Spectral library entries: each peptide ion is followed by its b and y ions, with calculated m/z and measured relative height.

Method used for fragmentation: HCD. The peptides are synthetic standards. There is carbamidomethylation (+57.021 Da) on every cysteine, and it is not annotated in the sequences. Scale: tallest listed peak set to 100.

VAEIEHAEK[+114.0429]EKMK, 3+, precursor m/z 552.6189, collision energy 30
147.113	4	y1
171.113	19	b2
278.153	3	y2
300.155	4	b3
406.248	2	y3
535.291	2	y4
557.787	12	y8(2+)
622.309	11	y9(2+)
678.851	21	y10(2+)
679.341	14	b6
743.372	71	y11(2+)
750.378	2	b7
755.372	1	b12(2+)
777.429	2	y5
778.891	100	y12(2+)
906.471	3	y6
977.508	6	y7
1114.567	3	y8
1243.610	1	y9

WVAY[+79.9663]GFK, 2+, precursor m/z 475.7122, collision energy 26
147.113	10	y1
286.155	11	b2
294.181	1	y2
351.203	5	y3
594.232	11	y4
665.269	100	y5
764.338	40	y6

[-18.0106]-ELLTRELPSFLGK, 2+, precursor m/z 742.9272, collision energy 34
147.113	25	y1
204.134	100	y2
317.218	38	y3
338.207	3	b3
362.703	3	b6(2+)
419.245	5	b7(2+)
439.255	3	b4
464.287	10	y4
467.771	3	b8(2+)
511.287	2	b9(2+)
551.319	5	y5
595.356	5	b5
630.869	1	y11(2+)
648.372	23	y6
724.399	19	b6
761.456	3	y7
837.483	46	b7
890.498	2	y8
934.536	2	b8
1021.568	33	b9
1147.647	1	y10
1168.636	51	b10
1281.720	25	b11
1338.742	14	b12

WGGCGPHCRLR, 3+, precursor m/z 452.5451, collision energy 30
175.119	8	y1
288.203	1	y2
302.671	3	y4(2+)
419.727	3	y6(2+)
448.238	13	y7(2+)
528.253	8	y8(2+)
556.764	21	y9(2+)
585.274	100	y10(2+)

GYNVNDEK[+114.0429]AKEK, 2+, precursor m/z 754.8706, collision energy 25
147.113	8	y1
221.092	16	b2
276.155	14	y2
335.135	50	b3
404.250	14	y3
434.203	17	b4
475.287	14	y4
587.807	24	y9(2+)
644.828	79	y10(2+)
663.273	8	b6
681.818	13	b11(2+)
717.425	16	y5
726.360	16	y11(2+)
846.468	26	y6
961.495	33	y7
1075.538	100	y8
1105.491	12	b9
1174.606	32	y9
1233.586	10	b10
1288.649	13	y10
1362.628	11	b11

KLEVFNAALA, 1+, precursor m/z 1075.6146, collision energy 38
203.139	9	y2
242.186	57	b2
371.229	100	b3
470.297	68	b4
617.366	64	b5
731.409	14	b6
802.446	13	b7
873.483	19	b8

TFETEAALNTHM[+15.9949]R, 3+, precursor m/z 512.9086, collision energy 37
175.119	28	y1
230.110	5	y3(2+)
249.123	100	b2
280.634	8	y4(2+)
322.154	21	y2
337.656	9	y5(2+)
378.166	8	b3
394.198	14	y6(2+)
429.716	18	y7(2+)
459.213	33	y3
465.235	23	y8(2+)
529.756	10	y9(2+)
560.261	32	y4
580.280	14	y10(2+)
644.801	7	y11(2+)
674.304	75	y5
787.388	61	y6
858.425	52	y7
929.462	39	y8
977.457	5	b9
1058.505	15	y9
1159.552	5	y10

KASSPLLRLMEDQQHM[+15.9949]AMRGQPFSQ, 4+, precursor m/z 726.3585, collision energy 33
147.076	100	y1
200.139	12	b2
234.108	59	y2
287.171	3	b3
374.203	3	b4
381.177	3	y3
478.230	35	y4
578.970	7	b15(3+)
613.850	4	b11(2+)
653.295	7	y11(2+)
671.363	16	b12(2+)
695.341	6	b18(3+)
735.393	9	b13(2+)
766.382	13	b20(3+)
799.422	16	b14(2+)
809.068	17	b21(3+)
841.419	3	b22(3+)
919.453	4	b24(3+)
925.444	12	y24(3+)
950.451	4	y8
1021.488	12	y9
1149.069	6	b20(2+)
1168.524	4	y10

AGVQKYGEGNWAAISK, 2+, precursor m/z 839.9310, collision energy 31
147.113	16	y1
228.134	55	b3
234.145	84	y2
347.229	33	y3
356.193	45	b4
418.266	38	y4
484.288	16	b5
489.303	26	y5
595.783	17	b11(2+)
631.302	17	b12(2+)
647.351	50	b6
662.338	22	y12(2+)
666.820	7	b13(2+)
675.382	16	y6
726.367	12	y13(2+)
789.425	5	y7
833.415	7	b8
846.447	28	y8
975.489	7	y9
1004.480	16	b10
1032.511	100	y10
1195.574	98	y11
1261.596	7	b12
1323.669	34	y12
1332.633	19	b13
1445.717	5	b14

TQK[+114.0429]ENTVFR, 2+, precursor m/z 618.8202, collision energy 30
175.119	14	y1
230.114	34	b2
322.187	19	y2
421.256	10	y3
472.251	20	b3
504.267	25	y7(2+)
522.303	11	y4
531.764	2	b8(2+)
568.296	8	y8(2+)
601.294	9	b4
636.346	34	y5
715.337	1	b5
765.389	70	y6
816.385	2	b6
915.453	2	b7
1007.527	100	y7
1062.521	2	b8
1135.585	1	y8

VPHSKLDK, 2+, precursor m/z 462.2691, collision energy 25
147.113	7	y1
197.128	9	b2
262.140	2	y2
334.187	4	b3
364.208	100	y6(2+)
375.224	2	y3
389.216	1	b7(2+)
412.735	94	y7(2+)
503.319	2	y4
590.351	10	y5
662.398	1	b6
727.410	21	y6
777.425	6	b7
824.462	7	y7

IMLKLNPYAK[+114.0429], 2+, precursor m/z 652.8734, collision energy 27
245.132	31	b2
261.156	100	y1
332.193	69	y2
358.216	8	b3
495.256	9	y3
530.811	8	y8(2+)
592.309	80	y4
599.395	13	b5
706.352	17	y5
713.438	56	b6
810.491	7	b7
819.436	10	y6
947.531	20	y7
973.554	39	b8
1044.591	58	b9
1060.615	51	y8
1191.655	12	y9

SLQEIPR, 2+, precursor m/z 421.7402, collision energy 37
175.119	52	y1
201.123	20	b2
272.172	96	y2
329.182	3	b3
385.256	54	y3
458.225	1	b4
514.298	64	y4
642.357	100	y5